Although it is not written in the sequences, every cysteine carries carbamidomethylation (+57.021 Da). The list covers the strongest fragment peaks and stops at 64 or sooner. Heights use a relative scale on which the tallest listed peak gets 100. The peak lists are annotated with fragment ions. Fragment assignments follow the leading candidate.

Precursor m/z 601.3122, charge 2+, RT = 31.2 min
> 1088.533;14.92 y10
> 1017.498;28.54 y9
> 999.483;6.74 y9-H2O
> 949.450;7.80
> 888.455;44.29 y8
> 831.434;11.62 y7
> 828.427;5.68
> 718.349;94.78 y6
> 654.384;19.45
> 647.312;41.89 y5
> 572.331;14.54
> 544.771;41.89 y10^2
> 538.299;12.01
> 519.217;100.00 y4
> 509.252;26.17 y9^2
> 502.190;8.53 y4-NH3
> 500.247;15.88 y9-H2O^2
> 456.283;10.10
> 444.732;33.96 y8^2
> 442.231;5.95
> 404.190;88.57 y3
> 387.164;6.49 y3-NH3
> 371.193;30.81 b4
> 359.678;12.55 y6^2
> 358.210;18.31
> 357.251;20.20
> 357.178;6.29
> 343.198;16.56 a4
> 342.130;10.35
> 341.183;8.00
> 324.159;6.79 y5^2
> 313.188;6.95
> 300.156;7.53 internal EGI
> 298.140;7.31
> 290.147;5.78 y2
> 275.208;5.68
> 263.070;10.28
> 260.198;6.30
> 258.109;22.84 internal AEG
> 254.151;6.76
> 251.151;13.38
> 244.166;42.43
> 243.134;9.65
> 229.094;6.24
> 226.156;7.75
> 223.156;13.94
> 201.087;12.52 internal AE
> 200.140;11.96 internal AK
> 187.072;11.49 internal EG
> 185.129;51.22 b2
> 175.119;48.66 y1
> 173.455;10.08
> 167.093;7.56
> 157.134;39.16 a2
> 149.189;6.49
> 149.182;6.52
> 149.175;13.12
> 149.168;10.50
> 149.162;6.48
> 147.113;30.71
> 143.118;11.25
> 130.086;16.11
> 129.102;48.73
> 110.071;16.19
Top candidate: IAEGIAKN[+0.9840]NDR
Match confidence: 98%
Chemical formula: C49H84N16O19
Calculated monoisotopic mass: 1200.6099 Da
Error: -0.0 ppm
Share of listed intensity explained: 65%
Cleavages seen: 10 of 10
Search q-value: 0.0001
Species: Fusobacterium nucleatum
Neutral mass: 1200.610 Da
Residues the ladder does not order: none

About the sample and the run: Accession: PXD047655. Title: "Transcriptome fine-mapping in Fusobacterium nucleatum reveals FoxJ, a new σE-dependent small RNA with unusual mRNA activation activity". Source species: Fusobacterium nucleatum subsp. nucleatum ATCC 23726. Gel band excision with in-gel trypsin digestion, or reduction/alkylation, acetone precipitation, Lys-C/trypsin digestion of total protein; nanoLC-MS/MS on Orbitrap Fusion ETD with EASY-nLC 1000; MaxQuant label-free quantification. Experimental condition: strain: ATCC 23726; material: cells; genome: NZ_CP028109.1. Cleavage enzyme: trypsin. Recorded with HCD fragmentation (instrument: Orbitrap Fusion).